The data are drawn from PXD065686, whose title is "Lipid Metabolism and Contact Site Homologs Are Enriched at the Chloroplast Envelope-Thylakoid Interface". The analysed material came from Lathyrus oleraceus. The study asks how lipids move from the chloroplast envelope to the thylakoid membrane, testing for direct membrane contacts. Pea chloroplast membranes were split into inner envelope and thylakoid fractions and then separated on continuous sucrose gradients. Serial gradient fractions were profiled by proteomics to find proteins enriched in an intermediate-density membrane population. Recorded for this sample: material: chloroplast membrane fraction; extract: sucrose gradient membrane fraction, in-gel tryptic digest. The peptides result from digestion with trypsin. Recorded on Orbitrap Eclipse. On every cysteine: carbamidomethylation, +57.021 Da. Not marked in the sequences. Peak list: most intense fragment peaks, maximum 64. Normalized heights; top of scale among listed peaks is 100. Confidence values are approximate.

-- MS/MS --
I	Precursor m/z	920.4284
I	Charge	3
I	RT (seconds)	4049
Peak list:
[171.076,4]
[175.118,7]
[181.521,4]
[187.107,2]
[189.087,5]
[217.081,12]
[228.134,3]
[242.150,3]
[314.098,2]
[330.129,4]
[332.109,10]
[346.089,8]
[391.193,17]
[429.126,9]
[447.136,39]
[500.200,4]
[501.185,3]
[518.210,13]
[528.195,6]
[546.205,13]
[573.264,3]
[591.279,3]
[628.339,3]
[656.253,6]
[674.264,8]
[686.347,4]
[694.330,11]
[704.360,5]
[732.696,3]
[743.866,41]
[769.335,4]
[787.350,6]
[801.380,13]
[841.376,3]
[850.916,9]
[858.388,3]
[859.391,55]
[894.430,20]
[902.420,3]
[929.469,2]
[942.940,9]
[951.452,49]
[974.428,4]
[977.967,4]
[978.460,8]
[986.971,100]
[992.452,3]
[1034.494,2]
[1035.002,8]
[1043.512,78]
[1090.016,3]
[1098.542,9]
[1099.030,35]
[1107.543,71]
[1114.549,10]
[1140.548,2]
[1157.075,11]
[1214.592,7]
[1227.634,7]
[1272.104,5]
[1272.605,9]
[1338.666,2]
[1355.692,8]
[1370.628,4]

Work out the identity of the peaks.
986.971  y18^2
1043.512  y19^2
1107.543  y20^2
859.391  y7
951.452  y17^2
743.866  y13^2
447.136  b4
1099.030  y20-NH3^2
894.430  y16^2
391.193  y3
518.210  a5
546.205  b5
801.380  y14^2
217.081  b2
1157.075  y21^2
694.330  y12^2
332.109  b3
850.916  y15^2
1272.605  y23^2+i
429.126  b4-H2O
942.940  y17-NH3^2
1098.542  y20-H2O^2
978.460  y18-NH3^2
1035.002  y19-NH3^2
674.264  b6
346.089  internal DDD
175.118  y1
1214.592  y22^2
528.195  b5-H2O
656.253  b6-H2O
787.350  b7
1272.104  y23^2
189.087  a2
330.129  internal DDV
769.335  b7-H2O
977.967  y18-H2O^2
1370.628  y12-NH3
858.388  b8
841.376  y7-H2O
228.134  internal VQ
242.150  internal QL
187.107  internal SV
314.098  b3-H2O

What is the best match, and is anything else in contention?
TDDDVQLANSVDVGSLRDPQQDSER - very high

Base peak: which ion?
mz=986.971; ion=y18^2; description=the last 18 residues (ANSVDVGSLRDPQQDSER), charge 2+